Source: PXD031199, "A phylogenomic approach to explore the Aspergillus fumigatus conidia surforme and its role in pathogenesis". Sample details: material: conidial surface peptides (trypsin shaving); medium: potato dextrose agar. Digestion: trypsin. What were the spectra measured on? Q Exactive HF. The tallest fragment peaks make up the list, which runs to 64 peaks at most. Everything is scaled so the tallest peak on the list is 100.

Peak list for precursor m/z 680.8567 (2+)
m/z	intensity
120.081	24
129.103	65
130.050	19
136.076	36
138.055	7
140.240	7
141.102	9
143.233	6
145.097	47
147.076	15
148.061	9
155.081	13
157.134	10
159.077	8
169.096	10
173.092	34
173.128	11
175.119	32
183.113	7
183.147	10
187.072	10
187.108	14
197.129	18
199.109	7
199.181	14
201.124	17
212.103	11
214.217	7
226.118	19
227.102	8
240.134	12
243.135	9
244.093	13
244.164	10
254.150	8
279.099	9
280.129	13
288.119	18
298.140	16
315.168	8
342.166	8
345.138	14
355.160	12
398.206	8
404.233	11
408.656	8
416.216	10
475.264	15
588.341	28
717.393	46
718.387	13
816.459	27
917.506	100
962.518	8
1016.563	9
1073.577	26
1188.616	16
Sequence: TADGVTVELAASAR
How sure: confident, 99%
Modifications: none | Calculated monoisotopic mass: 1359.6994 Da | Precursor error: -0.4 ppm | Cleavages seen: 10 of 13 | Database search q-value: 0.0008 | Measured neutral mass: 1359.699 Da | Order not shown by the fragments: T1-A2, A11-A13
Marked peaks:
120.081	24	n/a
129.103	65	n/a
130.050	19	n/a
136.076	36	n/a
138.055	7	n/a
140.240	7	n/a
141.102	9	n/a
143.233	6	n/a
145.097	47	a2
147.076	15	n/a
148.061	9	n/a
155.081	13	b2-H2O
157.134	10	n/a
159.077	8	internal AS
169.096	10	n/a
173.092	34	b2
173.128	11	internal VT-CO
175.119	32	y1
183.113	7	internal VT-H2O
183.147	10	n/a
187.072	10	internal AD
187.108	14	n/a
197.129	18	n/a
199.109	7	n/a
199.181	14	n/a
201.124	17	internal VT
212.103	11	n/a
214.217	7	n/a
226.118	19	n/a
227.102	8	n/a
240.134	12	n/a
243.135	9	internal EL
244.093	13	internal ADG
244.164	10	n/a
254.150	8	n/a
279.099	9	n/a
280.129	13	n/a
288.119	18	b3
298.140	16	n/a
315.168	8	n/a
342.166	8	n/a
345.138	14	b4
355.160	12	n/a
398.206	8	n/a
404.233	11	y4
408.656	8	n/a
416.216	10	n/a
475.264	15	y5
588.341	28	y6
717.393	46	y7
718.387	13	n/a
816.459	27	y8
917.506	100	y9
962.518	8	n/a
1016.563	9	y10
1073.577	26	y11
1188.616	16	y12